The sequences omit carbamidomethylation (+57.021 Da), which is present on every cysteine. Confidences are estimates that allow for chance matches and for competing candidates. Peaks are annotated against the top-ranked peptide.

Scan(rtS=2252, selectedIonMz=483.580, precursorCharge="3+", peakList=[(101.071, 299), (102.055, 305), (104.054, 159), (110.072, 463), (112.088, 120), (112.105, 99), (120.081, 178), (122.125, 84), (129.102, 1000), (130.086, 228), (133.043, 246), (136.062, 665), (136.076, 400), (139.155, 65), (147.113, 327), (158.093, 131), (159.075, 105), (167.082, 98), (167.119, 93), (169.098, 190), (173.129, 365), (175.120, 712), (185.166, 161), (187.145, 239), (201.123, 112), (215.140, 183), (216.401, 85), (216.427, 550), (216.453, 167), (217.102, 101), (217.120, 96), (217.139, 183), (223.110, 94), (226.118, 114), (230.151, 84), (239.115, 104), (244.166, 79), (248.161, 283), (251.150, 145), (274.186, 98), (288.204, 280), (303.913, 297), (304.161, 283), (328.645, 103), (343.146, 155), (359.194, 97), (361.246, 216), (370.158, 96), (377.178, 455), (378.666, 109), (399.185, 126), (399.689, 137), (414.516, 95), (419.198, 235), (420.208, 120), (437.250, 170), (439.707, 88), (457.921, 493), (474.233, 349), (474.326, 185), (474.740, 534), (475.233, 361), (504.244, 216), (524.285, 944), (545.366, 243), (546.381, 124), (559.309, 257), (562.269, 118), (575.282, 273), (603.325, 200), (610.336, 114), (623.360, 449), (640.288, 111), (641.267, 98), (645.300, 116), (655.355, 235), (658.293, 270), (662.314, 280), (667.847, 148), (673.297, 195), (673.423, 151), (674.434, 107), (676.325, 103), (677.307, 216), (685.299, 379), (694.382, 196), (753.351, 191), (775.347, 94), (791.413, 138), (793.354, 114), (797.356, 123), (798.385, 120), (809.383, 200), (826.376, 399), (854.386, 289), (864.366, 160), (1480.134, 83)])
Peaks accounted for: 175.120 -> y1, 274.186 -> y2, 437.250 -> y3, 524.285 -> y4, 623.360 -> y5, 694.382 -> y6, 603.325 -> y11++, 667.847 -> y12++, 658.293 -> b6, 826.376 -> b8, 158.093 -> y1-NH3, 640.288 -> b6-H2O, 641.267 -> b6-NH3, 798.385 -> a8, 102.055 -> imm(E), 112.088 -> imm(R-NH3), 136.076 -> imm(Y)
Leading candidate: NENRGSPAVSYVR, 0.99
PTMs: none; Calculated mass: 1447.7168 Da; Cleavages seen: 9 of 12; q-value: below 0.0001; From protein: Mucin-2 (Fcgbp, E9Q9C6); Location: 1301-1313; Measured neutral mass: 1447.718 Da

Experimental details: Sampled organism(s): Mus musculus. Proteins were subjected to digestion with trypsin. Spectra were acquired by HCD fragmentation; the instrument was Q Exactive HF-X.